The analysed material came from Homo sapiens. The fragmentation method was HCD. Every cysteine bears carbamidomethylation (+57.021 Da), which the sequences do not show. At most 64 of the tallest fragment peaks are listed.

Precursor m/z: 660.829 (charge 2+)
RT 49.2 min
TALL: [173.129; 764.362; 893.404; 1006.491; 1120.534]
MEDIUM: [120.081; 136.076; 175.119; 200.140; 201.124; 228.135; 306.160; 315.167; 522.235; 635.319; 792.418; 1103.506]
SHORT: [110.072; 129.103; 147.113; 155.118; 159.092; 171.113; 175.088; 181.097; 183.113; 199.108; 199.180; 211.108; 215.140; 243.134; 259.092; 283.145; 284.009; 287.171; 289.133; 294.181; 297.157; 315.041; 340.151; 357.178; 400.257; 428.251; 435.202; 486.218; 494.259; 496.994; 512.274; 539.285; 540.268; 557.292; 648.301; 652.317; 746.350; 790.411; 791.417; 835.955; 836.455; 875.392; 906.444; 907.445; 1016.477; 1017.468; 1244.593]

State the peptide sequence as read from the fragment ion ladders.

Taking the precursor at m/z 660.829 with its charge of 2+, we get a neutral mass of 1319.643 Da.

y ladder (C-terminus first), start = water + proton (19.018):
y1 175.119: +156.101 = R
y2 306.160: +131.041 = M
y3 435.202: +129.042 = E
y4 522.235: +87.033 = S
y5 635.319: +113.084 = L/I
y6 764.362: +129.043 = E
y7 893.404: +129.042 = E
y8 1006.491: +113.087 = L/I
y9 1120.534: +114.043 = N
Subtracting the last y ion from MH+: 200.12 = tentatively L/I + S, or T + V, order unknown

Reading the b ions from the N-terminus, with a proton (1.007) as the start:
b2 201.124: +200.117 = tentatively L/I + S, or T + V, order unknown
b3 315.167: +114.043 = N
b4 428.251: +113.084 = L/I
b5 557.292: +129.041 = E

Sequence with mass gaps: <gap 200.117>NLEELSEMR. Any L could be I.

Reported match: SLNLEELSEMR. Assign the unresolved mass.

SL weighs 200.116, for the gap of 200.117.
Its calculated mass is 1319.639 Da, and the precursor gives 1319.643.

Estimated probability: 99%
Peak labels: 173.13 a2, 175.12 y1, 183.11 b2-H2O, 200.14 LN-CO internal, 201.12 b2, 215.14 LE-CO internal, 228.14 LN internal, 243.13 LE internal, 259.09 EE internal, 287.17 a3, 289.13 y2-NH3, 297.16 b3-H2O, 306.16 y2, 315.17 b3, 357.18 NLE internal, 400.26 a4, 428.25 b4, 435.20 y3, 486.22 NLEE internal, 522.24 y4, 539.29 b5-H2O, 540.27 b5-NH3, 557.29 b5, 635.32 y5, 652.32 precursor-NH3^2+, 746.35 y6-H2O, 764.36 y6, 875.39 y7-H2O, 893.40 y7, 1006.49 y8, 1103.51 y9-NH3, 1120.53 y9